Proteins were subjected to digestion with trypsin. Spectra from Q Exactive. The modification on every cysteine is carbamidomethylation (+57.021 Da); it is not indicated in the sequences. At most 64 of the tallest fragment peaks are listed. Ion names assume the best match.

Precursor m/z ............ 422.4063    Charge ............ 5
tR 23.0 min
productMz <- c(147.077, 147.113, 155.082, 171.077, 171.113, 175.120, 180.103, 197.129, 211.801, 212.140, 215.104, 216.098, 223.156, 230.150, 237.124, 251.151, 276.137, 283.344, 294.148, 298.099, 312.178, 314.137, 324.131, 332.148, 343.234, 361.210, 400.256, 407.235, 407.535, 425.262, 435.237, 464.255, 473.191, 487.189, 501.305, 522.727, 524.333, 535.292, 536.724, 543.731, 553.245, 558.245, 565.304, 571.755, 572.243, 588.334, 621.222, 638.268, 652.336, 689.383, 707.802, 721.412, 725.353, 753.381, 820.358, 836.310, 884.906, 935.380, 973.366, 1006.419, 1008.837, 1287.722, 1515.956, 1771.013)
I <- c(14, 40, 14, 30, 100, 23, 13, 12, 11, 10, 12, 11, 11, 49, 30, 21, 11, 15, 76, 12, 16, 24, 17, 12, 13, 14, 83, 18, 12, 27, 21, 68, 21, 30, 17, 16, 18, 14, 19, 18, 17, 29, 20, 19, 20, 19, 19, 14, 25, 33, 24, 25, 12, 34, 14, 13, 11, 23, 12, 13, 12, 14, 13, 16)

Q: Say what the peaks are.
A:
m/z 171.113: b2
m/z 400.256: y4-CH4SO
m/z 294.148: y2
m/z 464.255: y4
m/z 230.150: y2-CH4SO
m/z 147.113: y1
m/z 753.381: y7
m/z 689.383: y7-CH4SO
m/z 652.336: y6
m/z 565.304: y5
m/z 588.334: y6-CH4SO
m/z 407.235: y3
m/z 324.131: int(HAD)
m/z 501.305: y5-CH4SO
m/z 553.245: b10++
m/z 343.234: y3-CH4SO
m/z 276.137: y2-H2O

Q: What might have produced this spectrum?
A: VAVNTHCHADHITSTGLM[+15.9949]K
Conf.: 0.99

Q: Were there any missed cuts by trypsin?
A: Missed sites: 0.